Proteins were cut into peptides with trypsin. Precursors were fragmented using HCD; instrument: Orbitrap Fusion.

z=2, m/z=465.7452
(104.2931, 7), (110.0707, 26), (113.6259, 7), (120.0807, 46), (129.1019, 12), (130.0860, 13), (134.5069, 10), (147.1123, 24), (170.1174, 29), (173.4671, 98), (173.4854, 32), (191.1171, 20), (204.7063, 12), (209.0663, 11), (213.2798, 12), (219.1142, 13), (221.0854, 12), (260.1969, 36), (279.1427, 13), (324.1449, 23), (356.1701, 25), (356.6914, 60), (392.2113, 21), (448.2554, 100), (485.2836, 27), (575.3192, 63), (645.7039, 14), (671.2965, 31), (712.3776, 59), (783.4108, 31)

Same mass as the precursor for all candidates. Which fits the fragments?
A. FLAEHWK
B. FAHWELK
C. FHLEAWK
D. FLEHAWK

Answer: B, FAHWELK. b and y ion matches: 3 for A, 10 for B, 3 for C and 3 for D.

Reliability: 98%
Ion assignments:
  110.0707 H immonium
  120.0807 F immonium
  129.1019 y1-H2O
  130.0860 y1-NH3
  147.1123 y1
  191.1171 a2
  219.1142 b2
  260.1969 y2
  324.1449 int(HW)
  356.1701 b3
  356.6914 y5++
  392.2113 y6++
  575.3192 y4
  671.2965 b5
  712.3776 y5
  783.4108 y6